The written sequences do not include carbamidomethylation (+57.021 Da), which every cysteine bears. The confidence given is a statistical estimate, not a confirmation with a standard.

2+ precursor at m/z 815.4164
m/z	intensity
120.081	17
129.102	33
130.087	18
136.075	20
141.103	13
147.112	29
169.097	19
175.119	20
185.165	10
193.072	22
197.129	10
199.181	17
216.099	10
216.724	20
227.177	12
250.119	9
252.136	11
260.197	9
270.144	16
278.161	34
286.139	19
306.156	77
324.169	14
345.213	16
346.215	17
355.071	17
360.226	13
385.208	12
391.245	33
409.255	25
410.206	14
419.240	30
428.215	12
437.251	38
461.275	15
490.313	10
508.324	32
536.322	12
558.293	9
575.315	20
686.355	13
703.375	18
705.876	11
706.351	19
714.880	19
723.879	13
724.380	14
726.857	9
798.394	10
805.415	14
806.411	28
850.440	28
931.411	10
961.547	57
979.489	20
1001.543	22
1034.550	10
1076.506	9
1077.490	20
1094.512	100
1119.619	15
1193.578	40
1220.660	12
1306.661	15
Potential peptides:
1) GH(+15.99)ILVDEFQNTNVK - 0.70
Fragment assignments: 1094.512 [y9] | 306.156 [b3-H2O] | 1193.578 [y10] | 437.251 [b4] | 129.102 [y1-H2O] | 508.324 [a5] | 419.240 [b4-H2O] | 147.112 [y1] | 850.440 [y7] | 806.411 [precursor-H2O++] | 409.255 [a4] | 193.072 [b2-H2O] | 979.489 [y8] | 1077.490 [y9-NH3] | 575.315 [y5] | 703.375 [y6] | 130.087 [y1-NH3] | 199.181 [int. IL-CO] | 120.081 [immonium F] | 461.275 [y4] | 1306.661 [y11] | 324.169 [b3] | 686.355 [y6-NH3] | 360.226 [y3] | 536.322 [b5] | 227.177 [int. IL] | 216.099 [int. NT] | 1076.506 [y9-H2O] | 558.293 [y5-NH3]

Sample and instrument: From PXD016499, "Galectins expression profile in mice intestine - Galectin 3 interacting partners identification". The material is from Mus musculus. Conditions of this sample: strain: C57BL/6; material: jejunum enterocytes. The protease used was trypsin. The technique used to fragment the peptides was HCD.